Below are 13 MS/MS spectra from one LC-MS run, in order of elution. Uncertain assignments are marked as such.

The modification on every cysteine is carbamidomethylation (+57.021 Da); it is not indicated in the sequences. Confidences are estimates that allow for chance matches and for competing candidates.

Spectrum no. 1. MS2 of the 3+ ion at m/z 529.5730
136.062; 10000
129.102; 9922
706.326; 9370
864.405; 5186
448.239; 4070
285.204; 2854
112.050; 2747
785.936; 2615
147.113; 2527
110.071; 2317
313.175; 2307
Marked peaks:
mz,ion
129.102,y1-H2O
147.113,y1
285.204,b2
313.175,b6-H3PO4^2+
448.239,y4
706.326,y6
Shortlist:
* KRGS[+79.9663]VDSAEEATEK [85%]
Mass error: -0.8 ppm
Matched intensity: 58%

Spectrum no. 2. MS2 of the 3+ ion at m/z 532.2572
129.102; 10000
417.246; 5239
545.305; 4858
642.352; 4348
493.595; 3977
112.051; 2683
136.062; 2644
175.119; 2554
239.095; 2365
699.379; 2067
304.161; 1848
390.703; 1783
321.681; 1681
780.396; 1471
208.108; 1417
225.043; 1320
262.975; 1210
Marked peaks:
mz,ion
175.119,y1
304.161,y2
321.681,y5^2+
417.246,y3
545.305,y4
642.352,y5
699.379,b6
Shortlist:
* TKRPESSS[+79.9663]PQLER [70%]
* TKRPESS[+79.9663]SPQLER [20%]
The fragments leave the site open.

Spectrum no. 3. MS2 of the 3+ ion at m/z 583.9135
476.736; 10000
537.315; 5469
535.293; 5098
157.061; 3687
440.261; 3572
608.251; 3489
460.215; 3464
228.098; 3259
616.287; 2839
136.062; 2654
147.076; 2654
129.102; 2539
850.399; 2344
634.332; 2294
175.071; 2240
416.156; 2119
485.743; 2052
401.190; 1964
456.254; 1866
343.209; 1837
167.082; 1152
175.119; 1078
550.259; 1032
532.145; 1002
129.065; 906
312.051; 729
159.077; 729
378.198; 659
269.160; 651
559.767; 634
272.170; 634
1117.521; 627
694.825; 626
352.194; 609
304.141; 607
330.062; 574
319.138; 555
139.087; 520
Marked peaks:
mz,ion
147.076,a2
157.061,b2-H2O
175.071,b2
175.119,y1
228.098,b3-H2O
272.170,y2
456.254,y4
460.215,y8-H3PO4^2+
608.251,y10^2+
616.287,y5
850.399,y7
1117.521,y10-H3PO4
Shortlist:
* SSASTTPTS[+79.9663]PHCPSPR [98%]
Mass error: -0.1 ppm
Matched intensity: 36%

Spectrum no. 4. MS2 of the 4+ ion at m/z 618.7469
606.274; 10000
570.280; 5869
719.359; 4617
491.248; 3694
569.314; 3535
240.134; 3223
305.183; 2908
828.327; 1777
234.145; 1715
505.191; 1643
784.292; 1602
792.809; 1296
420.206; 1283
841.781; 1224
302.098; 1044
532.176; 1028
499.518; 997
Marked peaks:
mz,ion
234.145,y2
240.134,b2-H2O
302.098,internal DDA
305.183,y3
420.206,y4
491.248,y5
499.518,b13^3+
606.274,y6
719.359,y7
792.809,b15-H3PO4^2+
828.327,b16-H3PO4^2+
Shortlist:
* KEKS[+79.9663]DSDSDDGHDDAALDADASK [30%]
* KEKSDSDS[+79.9663]DDGHDDAALDADASK [30%]
* KEKSDS[+79.9663]DSDDGHDDAALDADASK [30%]
The fragments leave the site open.

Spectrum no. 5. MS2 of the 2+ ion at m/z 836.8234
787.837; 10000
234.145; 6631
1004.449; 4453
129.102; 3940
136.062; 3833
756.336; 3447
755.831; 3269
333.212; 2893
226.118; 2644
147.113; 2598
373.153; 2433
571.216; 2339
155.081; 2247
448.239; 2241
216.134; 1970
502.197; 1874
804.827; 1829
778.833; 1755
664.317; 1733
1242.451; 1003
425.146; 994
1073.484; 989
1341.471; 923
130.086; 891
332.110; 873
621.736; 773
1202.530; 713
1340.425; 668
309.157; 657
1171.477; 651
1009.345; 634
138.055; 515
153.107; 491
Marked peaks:
mz,ion
129.102,y1-H2O
130.086,y1-NH3
147.113,y1
155.081,b2
216.134,y2-H2O
226.118,b3
234.145,y2
309.157,b4-CH4SO
332.110,internal SED
333.212,y3
373.153,b4
448.239,y4
502.197,b5
571.216,b6-H3PO4
664.317,y6
787.837,precursor-H3PO4^2+
804.827,precursor-CH4SO^2+
1004.449,y9
1073.484,y10-H3PO4
1242.451,b12-H3PO4
1340.425,b12
Shortlist:
* PGAM[+15.9949]ES[+79.9663]PNESEDVSK [99%]
Mass error: -0.8 ppm
Matched intensity: 75%

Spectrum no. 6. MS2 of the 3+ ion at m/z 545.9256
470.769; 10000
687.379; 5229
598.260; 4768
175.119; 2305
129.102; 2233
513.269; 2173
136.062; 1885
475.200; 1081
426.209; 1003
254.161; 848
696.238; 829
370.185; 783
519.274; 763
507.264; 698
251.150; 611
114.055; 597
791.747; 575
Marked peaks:
mz,ion
114.055,b1
175.119,y1
254.161,internal PR
426.209,b8-H3PO4^2+
470.769,y9^2+
475.200,b8^2+
513.269,precursor-H3PO4^3+
598.260,b6-H3PO4
687.379,y7
696.238,b6
Shortlist:
* [+42.0106]-ADSGRS[+79.9663]PRPTTGGVR [85%]
* [+42.0106]-ADS[+79.9663]GRSPRPTTGGVR [5%]
The fragments leave the site open.
Mass error: +1.4 ppm
Matched intensity: 79%

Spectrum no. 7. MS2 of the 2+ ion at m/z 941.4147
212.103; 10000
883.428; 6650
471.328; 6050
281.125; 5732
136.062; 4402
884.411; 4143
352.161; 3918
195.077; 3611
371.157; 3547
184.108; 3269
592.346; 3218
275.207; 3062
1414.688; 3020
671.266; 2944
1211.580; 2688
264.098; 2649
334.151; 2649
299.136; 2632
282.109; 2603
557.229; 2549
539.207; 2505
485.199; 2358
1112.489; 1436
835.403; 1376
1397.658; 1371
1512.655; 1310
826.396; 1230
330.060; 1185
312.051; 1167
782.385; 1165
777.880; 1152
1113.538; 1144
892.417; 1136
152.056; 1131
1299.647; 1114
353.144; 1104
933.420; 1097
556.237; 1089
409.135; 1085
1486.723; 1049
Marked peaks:
mz,ion
184.108,a2
195.077,b2-NH3
212.103,b2
275.207,y2
281.125,b3-H2O
282.109,b3-NH3
299.136,b3
352.161,b4-H2O
353.144,b4-NH3
371.157,internal PSAD
471.328,y4
485.199,b5
539.207,b6-NH3
556.237,b6
671.266,b7
782.385,y7
835.403,y17-H3PO4^2+
883.428,y8
884.411,y17^2+
892.417,precursor-H3PO4^2+
1112.489,y10
1211.580,y11
1299.647,y13-H3PO4
1397.658,y13
1414.688,y14-H3PO4
1512.655,y14
Shortlist:
* NPSADADVNDTGSS[+79.9663]PVKK [90%]
* NPSADADVNDTGS[+79.9663]SPVKK [5%]
The fragments leave the site open.
Mass error: -0.2 ppm
Matched intensity: 76%

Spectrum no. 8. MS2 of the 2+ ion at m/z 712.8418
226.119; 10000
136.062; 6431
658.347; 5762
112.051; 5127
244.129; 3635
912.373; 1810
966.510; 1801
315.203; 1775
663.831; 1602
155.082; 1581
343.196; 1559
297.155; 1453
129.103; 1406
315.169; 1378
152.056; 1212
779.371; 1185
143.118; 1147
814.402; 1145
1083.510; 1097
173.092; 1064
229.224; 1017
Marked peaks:
mz,ion
129.103,y1-H2O
155.082,b2-H2O
173.092,b2
226.119,b3-H2O
244.129,b3
315.203,a4
343.196,b4
658.347,y6
814.402,y8-H3PO4
912.373,y8
Shortlist:
* ATAVAVSS[+79.9663]PATNQK [45%]
* ATAVAVS[+79.9663]SPATNQK [45%]
The fragments leave the site open.

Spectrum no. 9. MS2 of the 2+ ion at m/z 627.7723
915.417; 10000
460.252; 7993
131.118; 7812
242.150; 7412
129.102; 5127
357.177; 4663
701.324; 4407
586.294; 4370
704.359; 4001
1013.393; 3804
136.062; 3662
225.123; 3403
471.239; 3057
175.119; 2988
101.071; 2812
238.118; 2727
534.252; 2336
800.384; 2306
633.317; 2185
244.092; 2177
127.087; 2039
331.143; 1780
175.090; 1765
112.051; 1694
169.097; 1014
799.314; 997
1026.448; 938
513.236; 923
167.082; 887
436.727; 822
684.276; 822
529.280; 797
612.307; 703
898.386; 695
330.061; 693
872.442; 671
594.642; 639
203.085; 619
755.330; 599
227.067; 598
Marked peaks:
mz,ion
101.071,imm. Q
175.119,y1
225.123,b2-NH3
242.150,b2
244.092,internal QD
357.177,b3
460.252,y4
586.294,y6-H3PO4
684.276,y6
701.324,y7-H3PO4
800.384,y8-H3PO4
915.417,y9-H3PO4
1013.393,y9
Shortlist:
* IQDVDGS[+79.9663]PSTR [99%]
Mass error: +0.9 ppm
Matched intensity: 53%

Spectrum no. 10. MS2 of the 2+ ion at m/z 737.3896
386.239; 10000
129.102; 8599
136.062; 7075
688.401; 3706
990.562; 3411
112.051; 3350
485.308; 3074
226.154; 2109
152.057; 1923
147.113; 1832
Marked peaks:
mz,ion
129.102,y1-H2O
147.113,y1
226.154,b2
386.239,y4
485.308,y5
688.401,precursor-H3PO4^2+
990.562,b10-H3PO4
Shortlist:
* KPETAS[+79.9663]PVVVPAAK [75%]
* KPET[+79.9663]ASPVVVPAAK [15%]
The fragments leave the site open.

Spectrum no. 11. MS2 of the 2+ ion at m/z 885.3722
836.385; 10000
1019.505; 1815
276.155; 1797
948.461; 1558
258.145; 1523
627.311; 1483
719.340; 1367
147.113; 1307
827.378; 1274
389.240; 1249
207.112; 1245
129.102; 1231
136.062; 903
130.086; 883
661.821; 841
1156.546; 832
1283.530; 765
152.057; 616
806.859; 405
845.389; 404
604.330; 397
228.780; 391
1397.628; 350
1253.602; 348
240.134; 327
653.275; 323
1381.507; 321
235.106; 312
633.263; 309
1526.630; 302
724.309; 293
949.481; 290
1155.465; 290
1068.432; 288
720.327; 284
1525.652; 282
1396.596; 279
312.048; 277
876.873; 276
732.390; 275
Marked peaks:
mz,ion
129.102,y1-H2O
130.086,y1-NH3
147.113,y1
207.112,a2
235.106,b2
258.145,y2-H2O
276.155,y2
389.240,y3
604.330,y5
627.311,y11^2+
653.275,b6-H3PO4
661.821,y12-H3PO4^2+
719.340,y13-H3PO4^2+
724.309,b7-H3PO4
732.390,y6
836.385,precursor-H3PO4^2+
948.461,y8
1019.505,y9
1068.432,b10-H3PO4
1155.465,b11-H3PO4
1156.546,y10
1253.602,y11
1283.530,b12-H3PO4
1381.507,b12
1525.652,b14-H3PO4
Shortlist:
* SFDS[+79.9663]PHASEQSQIEK [99%]
Mass error: -0.4 ppm
Matched intensity: 82%

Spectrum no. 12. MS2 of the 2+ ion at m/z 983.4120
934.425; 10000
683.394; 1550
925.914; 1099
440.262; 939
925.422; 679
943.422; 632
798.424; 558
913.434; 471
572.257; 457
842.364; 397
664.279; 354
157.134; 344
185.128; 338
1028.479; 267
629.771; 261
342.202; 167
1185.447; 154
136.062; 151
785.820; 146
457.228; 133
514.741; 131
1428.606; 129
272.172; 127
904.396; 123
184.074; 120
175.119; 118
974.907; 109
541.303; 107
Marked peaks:
mz,ion
157.134,a2
175.119,y1
185.128,b2
272.172,y2
440.262,y4
457.228,y8^2+
514.741,y9^2+
541.303,b5
572.257,y10^2+
629.771,y11^2+
664.279,y12-H3PO4^2+
683.394,y6
785.820,y14-H3PO4^2+
798.424,y7
842.364,y15-H3PO4^2+
934.425,precursor-H3PO4^2+
974.907,precursor-NH3^2+
1028.479,y9
1185.447,b11-H3PO4
1428.606,b13-H3PO4
Shortlist:
* AILNES[+79.9663]DDDDDSRPAPR [99%]
Mass error: -0.9 ppm
Matched intensity: 83%

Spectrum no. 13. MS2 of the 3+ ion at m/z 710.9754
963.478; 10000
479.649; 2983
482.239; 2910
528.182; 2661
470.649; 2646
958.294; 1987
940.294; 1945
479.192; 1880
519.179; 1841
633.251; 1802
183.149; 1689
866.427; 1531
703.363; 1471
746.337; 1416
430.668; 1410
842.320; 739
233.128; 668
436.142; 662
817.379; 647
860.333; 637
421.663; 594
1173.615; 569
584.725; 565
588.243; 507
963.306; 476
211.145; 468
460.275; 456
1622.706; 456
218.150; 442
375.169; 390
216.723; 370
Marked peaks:
mz,ion
183.149,internal PL-CO
211.145,internal PL
218.150,y2
375.169,internal PYN
430.668,b8-H3PO4^2+
436.142,b7^2+
460.275,y4
470.649,b8-H2O^2+
479.192,b9-H3PO4^2+
482.239,y8^2+
519.179,b9-H2O^2+
528.182,b9^2+
584.725,b10^2+
633.251,b11^2+
703.363,y6
746.337,internal PYNEEI
860.333,b8-H3PO4
866.427,y7
940.294,b8-H2O
963.478,y8
1173.615,y10
Shortlist:
* AHS[+79.9663]HDQDSPLPYNEEIAK [80%]
* AHSHDQDS[+79.9663]PLPYNEEIAK [5%]
The fragments leave the site open.

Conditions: The biological source of the sample is Caenorhabditis elegans. Protease: trypsin. The instrument in this experiment was Q Exactive HF; ions were fragmented by HCD.